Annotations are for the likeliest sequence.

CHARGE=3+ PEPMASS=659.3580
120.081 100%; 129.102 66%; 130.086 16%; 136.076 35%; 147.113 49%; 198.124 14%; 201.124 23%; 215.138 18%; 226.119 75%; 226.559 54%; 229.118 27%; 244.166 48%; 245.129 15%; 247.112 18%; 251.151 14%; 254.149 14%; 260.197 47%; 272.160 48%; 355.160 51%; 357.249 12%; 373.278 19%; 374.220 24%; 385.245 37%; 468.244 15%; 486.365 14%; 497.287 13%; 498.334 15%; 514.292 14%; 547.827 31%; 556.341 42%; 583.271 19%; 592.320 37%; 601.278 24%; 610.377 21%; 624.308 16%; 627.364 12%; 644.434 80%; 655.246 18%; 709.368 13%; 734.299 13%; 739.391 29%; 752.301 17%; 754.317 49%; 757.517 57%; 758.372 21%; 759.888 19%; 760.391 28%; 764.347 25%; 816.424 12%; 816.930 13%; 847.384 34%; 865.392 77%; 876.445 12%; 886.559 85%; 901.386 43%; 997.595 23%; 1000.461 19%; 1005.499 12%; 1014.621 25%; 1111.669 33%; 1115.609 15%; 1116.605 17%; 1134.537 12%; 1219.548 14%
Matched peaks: y8 = 886.559, y6 = 644.434, b7 = 865.392, internal PQ = 226.119, y1-H2O = 129.102, y7 = 757.517, internal PQE = 355.160, y1 = 147.113, internal ISA = 272.160, y2 = 260.197, y10^2 = 556.341, internal ISAL = 385.245, immonium Y = 136.076, b7-H2O = 847.384, y10 = 1111.669, y10-NH3^2 = 547.827, b2 = 229.118, b6 = 764.347, y9 = 1014.621, b5 = 601.278, a2 = 201.124, y9-NH3 = 997.595, y3 = 373.278, b5-H2O = 583.271, y1-NH3 = 130.086, internal PQEI = 468.244, internal PQ-CO = 198.124, b10 = 1219.548, internal ISA-H2O = 254.149, y4 = 486.365
Best match: IDDKEYTPQEISALILK 0.99
Modifications: none; Elemental formula: C89H146N20O30; Theoretical neutral mass: 1975.0514 Da; Error: +0.4 ppm; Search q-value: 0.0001; Protein: Chaperone protein DnaK (dnaK, H9UDN2); Residues: 85-101; Residues whose order the peaks leave open: I1-D2, D3-E5, S12-A13

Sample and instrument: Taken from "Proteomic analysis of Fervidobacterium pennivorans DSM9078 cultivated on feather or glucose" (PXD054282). The sample material stems from Fervidobacterium pennivorans DSM 9078. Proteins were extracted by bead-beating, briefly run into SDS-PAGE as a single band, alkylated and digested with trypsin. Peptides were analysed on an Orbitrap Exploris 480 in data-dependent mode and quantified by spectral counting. Recorded for this sample: strain: DSM 9078; genome: CP003260. The proteins were cleaved with trypsin. For these measurements the instrument was Orbitrap Exploris 480.